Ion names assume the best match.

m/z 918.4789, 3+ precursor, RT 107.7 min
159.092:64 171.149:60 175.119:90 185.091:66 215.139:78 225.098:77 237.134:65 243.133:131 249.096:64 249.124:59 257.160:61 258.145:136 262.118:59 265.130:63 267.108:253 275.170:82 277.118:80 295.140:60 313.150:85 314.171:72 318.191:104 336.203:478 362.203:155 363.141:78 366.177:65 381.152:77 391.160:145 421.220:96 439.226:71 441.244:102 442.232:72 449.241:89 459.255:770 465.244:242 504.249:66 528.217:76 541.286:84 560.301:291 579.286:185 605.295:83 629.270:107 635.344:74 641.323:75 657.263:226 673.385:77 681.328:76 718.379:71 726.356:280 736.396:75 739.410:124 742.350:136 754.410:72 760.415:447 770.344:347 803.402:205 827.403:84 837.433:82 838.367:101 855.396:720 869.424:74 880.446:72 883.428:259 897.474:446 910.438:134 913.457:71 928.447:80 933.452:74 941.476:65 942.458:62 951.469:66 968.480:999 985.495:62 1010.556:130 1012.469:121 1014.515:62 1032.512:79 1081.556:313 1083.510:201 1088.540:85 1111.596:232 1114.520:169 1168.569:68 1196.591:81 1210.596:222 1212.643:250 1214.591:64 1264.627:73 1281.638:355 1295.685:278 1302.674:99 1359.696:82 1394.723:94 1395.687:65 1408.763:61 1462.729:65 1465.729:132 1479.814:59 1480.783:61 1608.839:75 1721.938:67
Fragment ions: 275.17 [y2], 362.20 [y3], 459.26 [y4], 560.30 [y5], 673.39 [y6], 760.42 [y7], 897.47 [y8], 449.24 [y8(2+)], 1010.56 [y9], 1111.60 [y10], 1212.64 [y11], 1359.70 [y12], 336.20 [b3], 465.24 [b4], 579.29 [b5], 726.36 [b6], 855.40 [b7], 968.48 [b8], 1081.56 [b9], 541.29 [b9(2+)], 1210.60 [b10], 1281.64 [b11], 641.32 [b11(2+)], 1394.72 [b12], 257.16 [y2-H2O], 258.15 [y2-NH3], 441.24 [y4-H2O], 442.23 [y4-NH3], 880.45 [y8-NH3], 1295.69 [y12-CH4SO], 1479.81 [y14-CH4SO], 1721.94 [y16-CH4SO], 318.19 [b3-H2O], 838.37 [b7-NH3], 1264.63 [b11-NH3], 1032.51 [b18-NH3(2+)], 1088.54 [b19-H2O(2+)], 171.15 [a2], 827.40 [a7], 185.09 [PS internal], 215.14 [TI internal], 225.10 [HS internal], 237.13 [VH internal], 243.13 [EI internal], 249.10 [HE-H2O internal], 249.12 [FE-CO internal], 262.12 [NF internal], 267.11 [HE internal], 277.12 [FE internal], 295.14 [PSQ-H2O internal], 313.15 [PSQ internal], 314.17 [IEA internal], 363.14 [HEN-H2O internal], 366.18 [VHE internal], 381.15 [HEN internal], 391.16 [ENF internal], 439.23 [TIHS internal], 528.22 [HENF internal]
Suggested sequence: VVHENFEIIEALM[+15.9949]TTIHSITPSQK (99%)
PTMs: oxidation on M13; Formula: C122H197N31O39S; Share of listed intensity explained: 70%; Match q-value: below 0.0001; Precursor neutral mass: 2752.415 Da

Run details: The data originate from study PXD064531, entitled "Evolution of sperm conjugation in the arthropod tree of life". Peptides were generated by digestion with trypsin. Instrument: Orbitrap Fusion Lumos.